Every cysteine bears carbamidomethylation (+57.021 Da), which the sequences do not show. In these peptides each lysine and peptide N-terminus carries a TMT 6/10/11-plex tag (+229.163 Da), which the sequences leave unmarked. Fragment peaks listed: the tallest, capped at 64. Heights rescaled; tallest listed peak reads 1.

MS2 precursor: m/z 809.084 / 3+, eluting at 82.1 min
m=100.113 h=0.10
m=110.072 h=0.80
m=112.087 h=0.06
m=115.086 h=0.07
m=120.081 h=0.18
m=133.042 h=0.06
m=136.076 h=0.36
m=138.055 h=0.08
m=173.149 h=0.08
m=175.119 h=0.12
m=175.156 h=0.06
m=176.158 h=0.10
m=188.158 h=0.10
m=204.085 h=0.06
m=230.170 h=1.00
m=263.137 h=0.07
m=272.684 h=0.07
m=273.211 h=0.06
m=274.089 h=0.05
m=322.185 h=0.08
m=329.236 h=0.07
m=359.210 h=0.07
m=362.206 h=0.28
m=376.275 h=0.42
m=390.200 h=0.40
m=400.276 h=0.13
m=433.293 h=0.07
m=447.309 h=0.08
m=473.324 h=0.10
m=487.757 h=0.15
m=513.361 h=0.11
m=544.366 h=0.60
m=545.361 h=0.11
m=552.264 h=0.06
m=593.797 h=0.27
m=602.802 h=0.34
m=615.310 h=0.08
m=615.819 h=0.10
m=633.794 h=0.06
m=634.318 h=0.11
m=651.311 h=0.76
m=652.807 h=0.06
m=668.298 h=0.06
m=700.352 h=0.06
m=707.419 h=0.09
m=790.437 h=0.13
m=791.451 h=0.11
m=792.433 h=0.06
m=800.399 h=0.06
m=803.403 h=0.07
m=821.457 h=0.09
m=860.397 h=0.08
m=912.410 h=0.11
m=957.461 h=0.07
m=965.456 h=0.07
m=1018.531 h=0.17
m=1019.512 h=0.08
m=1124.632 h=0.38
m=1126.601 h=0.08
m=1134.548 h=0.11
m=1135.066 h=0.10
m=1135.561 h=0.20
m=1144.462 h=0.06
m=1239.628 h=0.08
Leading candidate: CPFPSRPDN[Deamidated]GFVNYPAK (firm, 99%)
Mods: deamidation on N9
Monoisotopic mass: 2424.2302 Da
From protein: Beta-2-glycoprotein 1 (APOH, P33703)
Protein positions: 205-221
Measured neutral mass: 2424.230 Da
Explained peaks:
m=100.113 h=0.10 (?)
m=110.072 h=0.80 (?)
m=112.087 h=0.06 (immonium R-NH3)
m=115.086 h=0.07 (?)
m=120.081 h=0.18 (immonium F)
m=133.042 h=0.06 (immonium C(cam))
m=136.076 h=0.36 (immonium Y)
m=138.055 h=0.08 (?)
m=173.149 h=0.08 (?)
m=175.119 h=0.12 (?)
m=175.156 h=0.06 (?)
m=176.158 h=0.10 (?)
m=188.158 h=0.10 (?)
m=204.085 h=0.06 (?)
m=230.170 h=1.00 (intact tag)
m=263.137 h=0.07 (?)
m=272.684 h=0.07 (y3++)
m=273.211 h=0.06 (?)
m=274.089 h=0.05 (?)
m=322.185 h=0.08 (?)
m=329.236 h=0.07 (?)
m=359.210 h=0.07 (?)
m=362.206 h=0.28 (a1+)
m=376.275 h=0.42 (y1+)
m=390.200 h=0.40 (b1+)
m=400.276 h=0.13 (?)
m=433.293 h=0.07 (?)
m=447.309 h=0.08 (y2+)
m=473.324 h=0.10 (?)
m=487.757 h=0.15 (b6++)
m=513.361 h=0.11 (?)
m=544.366 h=0.60 (y3+)
m=545.361 h=0.11 (?)
m=552.264 h=0.06 (?)
m=593.797 h=0.27 (b8++)
m=602.802 h=0.34 (?)
m=615.310 h=0.08 (?)
m=615.819 h=0.10 (?)
m=633.794 h=0.06 (?)
m=634.318 h=0.11 (b3+)
m=651.311 h=0.76 (b9++)
m=652.807 h=0.06 (?)
m=668.298 h=0.06 (int(PSRPDN[Deamidated]))
m=700.352 h=0.06 (?)
m=707.419 h=0.09 (y4+)
m=790.437 h=0.13 (?)
m=791.451 h=0.11 (?)
m=792.433 h=0.06 (?)
m=800.399 h=0.06 (b5-H2O+)
m=803.403 h=0.07 (p-NH3+++)
m=821.457 h=0.09 (y5+)
m=860.397 h=0.08 (?)
m=912.410 h=0.11 (?)
m=957.461 h=0.07 (?)
m=965.456 h=0.07 (?)
m=1018.531 h=0.17 (y16++)
m=1019.512 h=0.08 (?)
m=1124.632 h=0.38 (y8+)
m=1126.601 h=0.08 (?)
m=1134.548 h=0.11 (?)
m=1135.066 h=0.10 (?)
m=1135.561 h=0.20 (?)
m=1144.462 h=0.06 (?)
m=1239.628 h=0.08 (?)

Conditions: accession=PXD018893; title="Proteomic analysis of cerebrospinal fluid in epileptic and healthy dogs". The sample was sourced from Canis lupus familiaris. The sample: material: cerebrospinal fluid. Digestion was done with trypsin. Which instrument? Q Exactive Plus.